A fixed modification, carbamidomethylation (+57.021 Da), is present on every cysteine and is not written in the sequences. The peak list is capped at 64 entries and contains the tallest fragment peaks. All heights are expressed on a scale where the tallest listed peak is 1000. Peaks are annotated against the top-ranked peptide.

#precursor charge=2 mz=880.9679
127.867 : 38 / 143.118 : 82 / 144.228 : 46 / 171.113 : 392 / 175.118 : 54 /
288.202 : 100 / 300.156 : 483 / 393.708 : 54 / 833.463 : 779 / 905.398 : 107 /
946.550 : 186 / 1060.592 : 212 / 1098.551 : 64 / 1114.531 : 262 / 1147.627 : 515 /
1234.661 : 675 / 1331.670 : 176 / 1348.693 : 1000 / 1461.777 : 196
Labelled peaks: 175.12 is y1 +R, 288.20 is y2 +L, 833.46 is y7, 946.55 is y8 +I, 1060.59 is y9 +N, 1147.63 is y10 +S, 1234.66 is y11 +S, 1348.69 is y12 +N, 1461.78 is y13 +I, 171.11 is b2 +VA, 300.16 is b3 +E, 1331.67 is y12-NH3, 143.12 is a2
Call: VAEINSSNIGNNFILR
Conf.: firm, 99%
Other possibilities: -
PTMs: none; Monoisotopic mass: 1759.9217 Da; Error: -0.3 ppm; Share of listed intensity explained: 89%; Cleavages seen: 10 of 15; Protein match: Aminopeptidase (LOC113497103, A0A7E5VVH8); Residues: 267-282; Protein's organism: Trichoplusia ni

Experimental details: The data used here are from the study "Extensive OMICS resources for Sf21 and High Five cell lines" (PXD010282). Organisms in this study: Spodoptera frugiperda and Trichoplusia ni. Digestion was done with trypsin. Fragment m/z values are singly charged equivalents where a charge could be assigned, and as recorded otherwise.